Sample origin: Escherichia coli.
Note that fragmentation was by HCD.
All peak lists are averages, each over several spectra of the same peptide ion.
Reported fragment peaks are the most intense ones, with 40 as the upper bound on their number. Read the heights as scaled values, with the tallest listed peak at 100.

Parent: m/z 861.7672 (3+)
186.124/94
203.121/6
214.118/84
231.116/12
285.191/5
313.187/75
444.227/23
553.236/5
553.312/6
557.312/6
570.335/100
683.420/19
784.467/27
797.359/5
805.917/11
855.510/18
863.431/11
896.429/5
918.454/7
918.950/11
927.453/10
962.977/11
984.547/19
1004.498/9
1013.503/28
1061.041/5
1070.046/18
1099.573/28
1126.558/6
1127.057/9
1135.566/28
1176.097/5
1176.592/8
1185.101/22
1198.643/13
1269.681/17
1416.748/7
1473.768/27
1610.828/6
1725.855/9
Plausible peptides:
1. N(deam)VVMITAQN(deam)HGFAVDEATLPANLR (very strong, 99%)
Molecular formula: C112H179N31O37S; Theoretical neutral mass: 2582.2799 Da; Share of listed intensity explained: 63%; Bond coverage: 18 of 23; Species: Escherichia coli
Fragment ions:
203.121	internal-VM-CO
231.116	internal-VM
553.312	y5-NH3
570.335	y5
683.420	y6
784.467	y7
805.917	y15++
855.510	y8
863.431	y16++
918.454	y17-H2O++
918.950	y17-NH3++
927.453	y17++
962.977	y18++
984.547	y9
1004.498	y19-H2O++
1013.503	y19++
1061.041	y20-H2O++
1070.046	y20++
1099.573	y10
1126.558	y21-H2O++
1127.057	y21-NH3++
1135.566	y21++
1176.097	y22-H2O++
1176.592	y22-NH3++
1185.101	y22++
1198.643	y11
1269.681	y12
1416.748	y13
1473.768	y14
1610.828	y15
1725.855	y16